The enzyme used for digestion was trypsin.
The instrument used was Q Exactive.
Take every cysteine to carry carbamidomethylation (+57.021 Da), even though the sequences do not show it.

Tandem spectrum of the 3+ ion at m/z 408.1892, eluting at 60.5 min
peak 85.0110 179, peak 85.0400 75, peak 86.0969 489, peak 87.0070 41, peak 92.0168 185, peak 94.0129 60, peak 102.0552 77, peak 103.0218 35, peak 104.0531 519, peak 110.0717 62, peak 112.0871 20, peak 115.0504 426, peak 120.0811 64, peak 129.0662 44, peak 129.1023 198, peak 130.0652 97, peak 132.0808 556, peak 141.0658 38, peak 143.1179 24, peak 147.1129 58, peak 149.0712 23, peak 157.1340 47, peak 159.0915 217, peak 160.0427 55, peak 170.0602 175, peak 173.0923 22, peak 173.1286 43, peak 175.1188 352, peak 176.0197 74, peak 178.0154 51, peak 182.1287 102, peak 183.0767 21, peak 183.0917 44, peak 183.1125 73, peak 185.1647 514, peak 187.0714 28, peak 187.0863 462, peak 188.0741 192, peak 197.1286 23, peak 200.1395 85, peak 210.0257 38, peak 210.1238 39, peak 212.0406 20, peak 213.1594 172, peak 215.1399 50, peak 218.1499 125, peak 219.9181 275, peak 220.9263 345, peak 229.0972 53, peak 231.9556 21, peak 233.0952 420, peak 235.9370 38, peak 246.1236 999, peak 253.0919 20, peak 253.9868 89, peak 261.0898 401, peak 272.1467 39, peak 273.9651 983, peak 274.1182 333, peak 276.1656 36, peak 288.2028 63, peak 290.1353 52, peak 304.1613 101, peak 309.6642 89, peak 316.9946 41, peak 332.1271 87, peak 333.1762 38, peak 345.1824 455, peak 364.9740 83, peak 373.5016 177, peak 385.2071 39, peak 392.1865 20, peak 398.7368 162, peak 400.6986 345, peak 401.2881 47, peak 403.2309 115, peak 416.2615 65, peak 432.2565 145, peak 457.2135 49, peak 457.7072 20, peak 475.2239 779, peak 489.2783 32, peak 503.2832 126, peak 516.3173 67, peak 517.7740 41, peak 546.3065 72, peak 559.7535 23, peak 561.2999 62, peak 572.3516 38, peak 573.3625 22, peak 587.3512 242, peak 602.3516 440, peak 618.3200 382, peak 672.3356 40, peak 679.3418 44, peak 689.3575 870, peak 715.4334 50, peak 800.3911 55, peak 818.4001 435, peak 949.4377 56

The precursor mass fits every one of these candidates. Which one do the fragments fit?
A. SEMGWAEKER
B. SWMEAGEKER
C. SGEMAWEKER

B = SWMEAGEKER. How many b and y ions does each candidate match? 5 for A, 12 for B and 7 for C.

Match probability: 99%
Explained peaks:
* 175.1188 = y1
* 304.1613 = y2
* 432.2565 = y3
* 561.2999 = y4
* 618.3200 = y5
* 309.6642 = y5(2+)
* 689.3575 = y6
* 345.1824 = y6(2+)
* 818.4001 = y7
* 949.4377 = y8
* 475.2239 = y8(2+)
* 274.1182 = b2
* 272.1467 = y4-H2O(2+)
* 672.3356 = y6-NH3
* 800.3911 = y7-H2O
* 400.6986 = y7-H2O(2+)
* 559.7535 = y9-NH3(2+)
* 246.1236 = a2
* 332.1271 = int MEA
* 102.0552 = imm E
* 104.0531 = imm M
* 112.0871 = imm R-NH3
* 159.0915 = imm W